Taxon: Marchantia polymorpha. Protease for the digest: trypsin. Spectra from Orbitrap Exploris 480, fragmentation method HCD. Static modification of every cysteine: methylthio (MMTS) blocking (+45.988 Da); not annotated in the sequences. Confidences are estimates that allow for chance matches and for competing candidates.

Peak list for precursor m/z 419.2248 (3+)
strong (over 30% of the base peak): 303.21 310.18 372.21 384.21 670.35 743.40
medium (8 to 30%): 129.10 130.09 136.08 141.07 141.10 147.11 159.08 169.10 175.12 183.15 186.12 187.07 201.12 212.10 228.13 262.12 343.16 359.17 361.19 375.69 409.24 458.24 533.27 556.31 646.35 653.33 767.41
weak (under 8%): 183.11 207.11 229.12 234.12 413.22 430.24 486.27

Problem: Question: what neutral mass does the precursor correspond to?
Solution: In daltons, 1254.653, from (m/z − 1.00728) × 3.

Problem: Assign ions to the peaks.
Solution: 175.12 y1, 303.21 y2, 533.27 y4, 646.35 y5, 743.40 y6, 372.21 y6^2+, 187.07 b2, 159.08 a2, 343.16 internal DLN

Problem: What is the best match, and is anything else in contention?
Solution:
* ADLNVPLDDKR (99%)
Likely also present: APNFVYK (2+), giving 147.11 y1, 169.10 b2, 310.18 y2, 409.24 y3, 556.31 y4, 670.35 y5, 767.41 y6